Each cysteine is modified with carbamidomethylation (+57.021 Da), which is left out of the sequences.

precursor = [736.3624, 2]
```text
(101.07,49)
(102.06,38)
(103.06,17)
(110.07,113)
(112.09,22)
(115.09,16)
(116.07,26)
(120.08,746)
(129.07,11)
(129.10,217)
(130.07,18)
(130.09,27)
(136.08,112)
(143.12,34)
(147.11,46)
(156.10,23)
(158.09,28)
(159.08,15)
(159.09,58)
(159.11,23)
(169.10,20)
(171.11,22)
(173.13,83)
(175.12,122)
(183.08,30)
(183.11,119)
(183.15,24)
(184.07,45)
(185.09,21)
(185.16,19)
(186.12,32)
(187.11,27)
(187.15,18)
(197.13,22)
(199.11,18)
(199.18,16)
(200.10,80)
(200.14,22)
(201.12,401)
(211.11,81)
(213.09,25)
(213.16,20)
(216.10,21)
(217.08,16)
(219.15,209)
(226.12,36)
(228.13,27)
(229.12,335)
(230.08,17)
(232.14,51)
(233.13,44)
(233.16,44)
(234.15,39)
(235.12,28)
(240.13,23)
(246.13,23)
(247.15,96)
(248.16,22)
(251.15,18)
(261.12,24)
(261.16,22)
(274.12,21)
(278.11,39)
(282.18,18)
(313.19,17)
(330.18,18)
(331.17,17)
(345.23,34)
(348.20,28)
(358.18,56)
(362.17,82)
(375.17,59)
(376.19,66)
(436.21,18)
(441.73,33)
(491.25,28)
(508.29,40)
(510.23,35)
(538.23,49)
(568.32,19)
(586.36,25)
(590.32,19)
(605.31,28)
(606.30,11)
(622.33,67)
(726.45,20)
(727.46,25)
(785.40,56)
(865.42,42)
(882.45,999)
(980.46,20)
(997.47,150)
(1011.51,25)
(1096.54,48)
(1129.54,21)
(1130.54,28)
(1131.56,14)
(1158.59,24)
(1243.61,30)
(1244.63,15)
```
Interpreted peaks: 175.12 y1 +R, 232.14 y2 +G, 345.23 y3 +L, 508.29 y4 +Y, 622.33 y5 +N, 785.40 y6 +Y, 882.45 y7 +P, 441.73 y7(2+), 997.47 y8 +D, 1096.54 y9 +V, 1243.61 y10 +F, 229.12 b2 +EV, 376.19 b3 +F, 158.09 y1-NH3, 605.31 y5-NH3, 865.42 y7-NH3, 980.46 y8-NH3, 211.11 b2-H2O, 358.18 b3-H2O, 102.06 a1, 201.12 a2, 143.12 LG-CO internal, 171.11 LG internal, 185.09 DP-CO internal, 213.09 DP internal, 219.15 VF-CO internal, 233.13 PY-CO internal, 247.15 VF internal, 261.12 PY internal, 278.11 YN internal, 362.17 FVD internal, 375.17 PYN internal, 538.23 PYNY internal, 112.09 imm. R-NH3, 120.08 imm. F, 136.08 imm. Y
Sequence: EVFVDPYNYLGR
Confidence: 0.99
PTMs: none
Elemental formula: C69H98N16O20
Precursor error: -2.8 ppm
Backbone bonds with an ion: 10 of 11
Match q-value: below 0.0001
Stretches of unproven order: E1-V2

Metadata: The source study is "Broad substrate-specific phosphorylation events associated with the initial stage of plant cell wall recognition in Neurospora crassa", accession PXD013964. The origin of the sample is Neurospora crassa. Recorded for this sample: strain: FGSC 2489; genotype: wild type; medium: Vogel's salts, pre-grown on 2% sucrose; treatment: D-galacturonic acid + L-rhamnose; dose: 1 mM each; time: 2 minute. The peptides come from proteins digested with trypsin. The peptides were measured on Q Exactive.